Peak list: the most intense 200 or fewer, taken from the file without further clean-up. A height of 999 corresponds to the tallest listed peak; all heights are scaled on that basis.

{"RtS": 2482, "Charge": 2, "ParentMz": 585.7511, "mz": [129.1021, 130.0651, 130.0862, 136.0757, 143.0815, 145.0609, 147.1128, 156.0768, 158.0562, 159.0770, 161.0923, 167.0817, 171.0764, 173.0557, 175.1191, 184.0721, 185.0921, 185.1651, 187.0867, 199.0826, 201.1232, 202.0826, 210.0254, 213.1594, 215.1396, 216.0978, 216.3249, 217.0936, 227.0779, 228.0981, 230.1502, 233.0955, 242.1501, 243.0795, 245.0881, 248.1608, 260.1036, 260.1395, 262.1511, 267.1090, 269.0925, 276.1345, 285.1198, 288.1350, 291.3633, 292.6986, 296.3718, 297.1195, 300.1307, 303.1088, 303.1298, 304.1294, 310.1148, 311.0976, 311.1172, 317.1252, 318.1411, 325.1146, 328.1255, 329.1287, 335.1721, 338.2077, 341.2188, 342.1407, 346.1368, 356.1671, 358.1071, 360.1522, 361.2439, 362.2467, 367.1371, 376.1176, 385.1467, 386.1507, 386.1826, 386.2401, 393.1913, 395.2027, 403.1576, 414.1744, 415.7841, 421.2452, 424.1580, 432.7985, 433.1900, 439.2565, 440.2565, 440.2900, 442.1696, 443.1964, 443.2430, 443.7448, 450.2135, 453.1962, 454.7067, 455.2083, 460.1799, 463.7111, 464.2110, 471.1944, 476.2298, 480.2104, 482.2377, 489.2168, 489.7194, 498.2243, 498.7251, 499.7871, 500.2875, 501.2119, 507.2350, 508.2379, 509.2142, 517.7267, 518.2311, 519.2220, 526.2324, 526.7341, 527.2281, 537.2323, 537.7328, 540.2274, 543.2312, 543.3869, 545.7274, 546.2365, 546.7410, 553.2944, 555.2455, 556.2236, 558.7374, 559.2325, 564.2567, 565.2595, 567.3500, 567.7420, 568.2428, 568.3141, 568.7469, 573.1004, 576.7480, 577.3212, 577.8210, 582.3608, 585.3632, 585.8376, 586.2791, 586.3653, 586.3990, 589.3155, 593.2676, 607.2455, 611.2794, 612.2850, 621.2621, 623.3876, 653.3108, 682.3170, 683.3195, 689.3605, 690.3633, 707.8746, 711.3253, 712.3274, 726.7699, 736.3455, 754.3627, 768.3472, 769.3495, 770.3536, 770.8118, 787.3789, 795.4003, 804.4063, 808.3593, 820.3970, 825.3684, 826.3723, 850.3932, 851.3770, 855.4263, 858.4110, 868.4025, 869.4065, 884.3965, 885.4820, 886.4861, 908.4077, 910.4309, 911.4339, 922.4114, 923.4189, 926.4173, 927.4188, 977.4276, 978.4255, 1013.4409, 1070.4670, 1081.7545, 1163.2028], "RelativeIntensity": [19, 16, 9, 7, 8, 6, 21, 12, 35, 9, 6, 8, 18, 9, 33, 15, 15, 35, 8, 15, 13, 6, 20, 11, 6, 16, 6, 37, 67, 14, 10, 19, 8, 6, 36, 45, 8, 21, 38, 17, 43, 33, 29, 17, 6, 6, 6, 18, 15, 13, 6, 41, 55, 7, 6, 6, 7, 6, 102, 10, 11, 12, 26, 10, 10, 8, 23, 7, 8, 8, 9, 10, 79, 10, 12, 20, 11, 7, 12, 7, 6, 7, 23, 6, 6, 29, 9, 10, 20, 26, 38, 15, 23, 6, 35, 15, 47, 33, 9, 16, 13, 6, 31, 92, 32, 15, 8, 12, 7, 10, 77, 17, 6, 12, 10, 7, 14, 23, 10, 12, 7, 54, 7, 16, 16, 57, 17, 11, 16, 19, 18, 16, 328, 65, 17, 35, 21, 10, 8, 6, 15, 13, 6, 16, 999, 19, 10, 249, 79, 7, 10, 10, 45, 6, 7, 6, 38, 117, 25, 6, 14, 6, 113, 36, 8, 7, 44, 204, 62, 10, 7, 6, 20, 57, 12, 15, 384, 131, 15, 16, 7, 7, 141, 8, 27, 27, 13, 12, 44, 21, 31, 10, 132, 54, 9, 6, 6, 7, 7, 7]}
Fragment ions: internal GS at 145.0609, b2 at 158.0562, internal TG at 159.0770, y1 at 175.1191, internal TGG at 216.0978, a3 at 217.0936, b3-H2O at 227.0779, b3 at 245.0881, y2 at 262.1511, internal GSTG at 303.1298, a4 at 318.1411, b4-H2O at 328.1255, b4-H2O M+1 at 329.1287, b4 at 346.1368, y7 2+ at 356.1671, b5-H2O at 385.1467, b5-H2O M+1 at 386.1507, y3 at 393.1913, b5 at 403.1576, y4-NH3 at 433.1900, b6-H2O at 442.1696, y4 at 450.2135, y10-H2O 2+ at 454.7067, y10-H2O 2+ M+1 at 455.2083, b6 at 460.1799, y10 2+ at 463.7111, y10 2+ M+1 at 464.2110, y11-H2O 2+ at 498.2243, y11-H2O 2+ M+1 at 498.7251, y5 at 507.2350, y5 M+1 at 508.2379, y12-H2O 2+ at 526.7341, y12-NH3 2+ at 527.2281, y6 at 564.2567, y6 M+1 at 565.2595, parent-H2O 2+ at 576.7480, b7 at 607.2455, y7 at 711.3253, y7 M+1 at 712.3274, y8 at 768.3472, y8 M+1 at 769.3495, y8 M+2 at 770.3536, y9 at 825.3684, y9 M+1 at 826.3723, y10-H2O at 908.4077, y10 at 926.4173, y10 M+1 at 927.4188, y11 at 1013.4409, y12 at 1070.4670
Likeliest peptide: [Carbamyl]-GGSTGGFGGGMSR 85%
Mods: carbamylation on the N-terminus
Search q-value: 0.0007
Protein: Zinc-binding protein (cbdbB26, A0A916KMY3)
Position in protein: 51-63
Protein's organism: Dehalococcoides mccartyi

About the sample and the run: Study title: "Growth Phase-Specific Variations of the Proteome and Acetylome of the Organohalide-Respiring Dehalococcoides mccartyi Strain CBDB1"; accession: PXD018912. Material from Dehalococcoides mccartyi CBDB1 was analysed. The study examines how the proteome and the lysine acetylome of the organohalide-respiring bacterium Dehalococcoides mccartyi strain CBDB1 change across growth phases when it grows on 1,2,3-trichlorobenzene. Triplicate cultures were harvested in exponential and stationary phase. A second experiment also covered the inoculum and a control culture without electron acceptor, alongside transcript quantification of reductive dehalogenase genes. Sample conditions: strain: CBDB1; material: cells; medium: carbonate-buffered synthetic medium with acetate, hydrogen and 1,2,3-trichlorobenzene. Cleavage enzyme: trypsin.